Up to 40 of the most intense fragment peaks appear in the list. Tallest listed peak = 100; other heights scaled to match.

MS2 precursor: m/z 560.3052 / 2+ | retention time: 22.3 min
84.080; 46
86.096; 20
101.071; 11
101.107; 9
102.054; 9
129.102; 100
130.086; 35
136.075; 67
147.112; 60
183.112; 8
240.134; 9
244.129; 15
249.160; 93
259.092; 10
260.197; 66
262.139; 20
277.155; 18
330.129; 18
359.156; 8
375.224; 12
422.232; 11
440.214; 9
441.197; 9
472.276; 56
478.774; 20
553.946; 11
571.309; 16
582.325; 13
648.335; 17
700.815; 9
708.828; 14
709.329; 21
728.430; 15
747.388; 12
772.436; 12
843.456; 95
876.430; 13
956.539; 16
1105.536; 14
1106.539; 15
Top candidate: YIDKQPLDK
Confidence in the match: 0.50
Competing matches: YIDKQPIDK 0.50
The I/L forms fit the peaks equally well.
What each peak is, assuming the first: 147.112 y1; 262.139 y2; 375.224 y3; 472.276 y4; 728.430 y6; 843.456 y7; 422.232 y7(2+); 956.539 y8; 478.774 y8(2+); 277.155 b2; 648.335 b5; 129.102 y1-18; 130.086 y1-17; 244.129 y2-18; 582.325 y5-18; 249.160 a2; 84.080 immonium K-17; 86.096 immonium L/I; 101.071 immonium Q; 101.107 immonium K; 136.075 immonium Y
Likely also present: KAEEITQEEKDDLK (3+, m/z 559.28): 260.197 y2; 571.309 b5; 747.388 y6; 876.430 y7; 1105.536 y9

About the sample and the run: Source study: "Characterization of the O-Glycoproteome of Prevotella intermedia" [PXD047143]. Organism(s): Prevotella intermedia ATCC 25611 = DSM 20706. Conditions of this sample: strain: ATCC 25611. Digestion of the proteins employed trypsin. What were the spectra measured on? Orbitrap Fusion Lumos.